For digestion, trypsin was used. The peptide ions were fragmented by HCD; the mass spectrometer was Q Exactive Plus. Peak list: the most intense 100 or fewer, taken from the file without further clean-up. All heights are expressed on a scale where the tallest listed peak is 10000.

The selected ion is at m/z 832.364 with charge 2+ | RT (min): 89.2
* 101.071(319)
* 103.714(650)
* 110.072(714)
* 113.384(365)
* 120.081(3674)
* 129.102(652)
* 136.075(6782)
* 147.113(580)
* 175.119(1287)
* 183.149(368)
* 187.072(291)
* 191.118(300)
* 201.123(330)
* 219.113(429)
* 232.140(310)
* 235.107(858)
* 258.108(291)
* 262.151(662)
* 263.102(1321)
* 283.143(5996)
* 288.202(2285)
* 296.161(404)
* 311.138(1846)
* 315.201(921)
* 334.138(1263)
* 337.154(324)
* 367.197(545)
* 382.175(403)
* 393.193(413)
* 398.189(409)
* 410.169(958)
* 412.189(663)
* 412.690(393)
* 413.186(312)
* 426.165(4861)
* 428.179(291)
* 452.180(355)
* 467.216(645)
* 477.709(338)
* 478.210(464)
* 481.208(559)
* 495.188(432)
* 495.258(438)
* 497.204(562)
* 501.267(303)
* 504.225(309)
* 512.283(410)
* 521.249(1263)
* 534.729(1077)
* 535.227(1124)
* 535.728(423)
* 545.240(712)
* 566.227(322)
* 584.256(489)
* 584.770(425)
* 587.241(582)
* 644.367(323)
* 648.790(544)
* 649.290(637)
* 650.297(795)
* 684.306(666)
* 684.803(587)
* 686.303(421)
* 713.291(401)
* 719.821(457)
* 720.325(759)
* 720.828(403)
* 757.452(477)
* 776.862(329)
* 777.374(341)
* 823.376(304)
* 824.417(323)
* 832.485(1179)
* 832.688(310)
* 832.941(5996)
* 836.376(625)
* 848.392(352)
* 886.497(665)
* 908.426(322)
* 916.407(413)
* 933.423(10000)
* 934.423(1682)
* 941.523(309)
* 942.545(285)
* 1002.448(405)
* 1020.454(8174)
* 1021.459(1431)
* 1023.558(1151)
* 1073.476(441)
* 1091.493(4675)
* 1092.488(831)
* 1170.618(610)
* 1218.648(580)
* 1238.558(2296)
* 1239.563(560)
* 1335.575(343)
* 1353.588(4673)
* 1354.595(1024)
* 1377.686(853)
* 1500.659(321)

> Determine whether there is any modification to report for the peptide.
Negative.

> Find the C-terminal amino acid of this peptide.
Residue: arginine (R).

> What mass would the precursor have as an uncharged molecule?
Neutral mass: 1662.713 Da; formula: (m/z − 1.00728) × 2.

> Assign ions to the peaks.
175.119	y1+ +R
262.151	y2+ +S
393.193	y3+ +M
521.249	y4+ +Q
650.297	y5+ +E
836.376	y6+ +W
933.423	y7+ +P
467.216	y7++
1020.454	y8+ +S
1091.493	y9+ +A
1238.558	y10+ +F
1353.588	y11+ +D
1500.659	y12+ +F
311.138	b2+ +YF
426.165	b3+ +D
504.225	y4-NH3+
1002.448	y8-H2O+
1073.476	y9-H2O+
1335.575	y11-H2O+
713.291	b6-H2O+
283.143	a2+
191.118	int(FA-CO)
219.113	int(FA)
235.107	int(FD-CO)
258.108	int(EQ)
263.102	int(FD)
334.138	int(DFA)
410.169	int(FDF)
481.208	int(FDFA)
101.071	Q immonium
120.081	F immonium
136.075	Y immonium
934.423	y7+ isotope
1021.459	y8+ isotope
1092.488	y9+ isotope
1239.563	y10+ isotope
1354.595	y11+ isotope

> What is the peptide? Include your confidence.
YFDFASPWEQMSR (prob. 0.99)